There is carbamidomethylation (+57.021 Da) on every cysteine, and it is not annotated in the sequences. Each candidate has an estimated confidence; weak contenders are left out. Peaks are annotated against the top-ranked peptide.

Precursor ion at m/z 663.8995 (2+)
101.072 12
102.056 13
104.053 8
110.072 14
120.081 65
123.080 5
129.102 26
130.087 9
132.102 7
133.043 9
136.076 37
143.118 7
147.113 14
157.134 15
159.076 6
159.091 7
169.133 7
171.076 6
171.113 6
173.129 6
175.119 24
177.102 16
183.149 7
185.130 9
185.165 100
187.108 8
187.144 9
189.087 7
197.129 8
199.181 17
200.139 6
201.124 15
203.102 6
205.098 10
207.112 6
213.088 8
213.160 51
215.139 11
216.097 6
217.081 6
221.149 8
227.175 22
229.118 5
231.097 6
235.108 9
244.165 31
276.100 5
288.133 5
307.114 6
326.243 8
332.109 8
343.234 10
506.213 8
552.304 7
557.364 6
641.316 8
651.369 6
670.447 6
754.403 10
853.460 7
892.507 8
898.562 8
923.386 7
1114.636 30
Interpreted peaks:
147.113 → y1 +K
244.165 → y2 +P
343.234 → y3 +V
557.364 → y5 +TI
670.447 → y6 +L
898.562 → y8 +DL
1114.636 → y10 +SE
213.160 → b2 +IV
129.102 → y1-18
130.087 → y1-17
853.460 → b8-18
185.165 → a2
332.109 → internal SED
102.056 → E immonium
ID: IVSEDLLTIVPK
Reliability: near certain
Elemental formula: C61H107N13O19; Precursor error: +2.9 ppm; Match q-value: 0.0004; Protein: Sec7 family protein (GL50803_00112258, A8BK70); Observed mass: 1325.784 Da

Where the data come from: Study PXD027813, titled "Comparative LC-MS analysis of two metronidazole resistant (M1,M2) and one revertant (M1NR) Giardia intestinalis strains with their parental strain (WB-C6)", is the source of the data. The material is from Giardia lamblia ATCC 50803. Sample conditions: material: trophozoite cells; medium: TYI-S-33; strain: WB-C6; genotype: parental, metronidazole sensitive. Proteins were subjected to digestion with trypsin. Instrument: Q Exactive Plus; fragmentation: HCD.